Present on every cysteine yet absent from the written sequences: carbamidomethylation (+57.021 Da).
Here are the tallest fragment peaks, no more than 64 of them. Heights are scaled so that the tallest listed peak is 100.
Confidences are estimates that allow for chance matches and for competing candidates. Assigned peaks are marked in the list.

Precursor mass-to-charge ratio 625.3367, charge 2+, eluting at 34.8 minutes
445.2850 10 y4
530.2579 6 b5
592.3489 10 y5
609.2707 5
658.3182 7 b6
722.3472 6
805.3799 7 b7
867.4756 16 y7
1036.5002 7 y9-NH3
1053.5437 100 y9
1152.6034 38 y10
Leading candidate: PVGEFQFIQGK [high, 99%]
PTMs: none | Precursor error: +6.9 ppm | Explained intensity: 95% | Observed mass: 1248.659 Da | Residues whose order the peaks leave open: G3-E4, I8-K11

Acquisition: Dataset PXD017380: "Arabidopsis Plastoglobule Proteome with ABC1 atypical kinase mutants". Biological source: Arabidopsis thaliana. Experimental condition: strain: Col-0; time: 2.5 weeks growth; medium: soil, 16 hour photoperiod. Proteins were subjected to digestion with trypsin. Mass spectrometer: Q Exactive.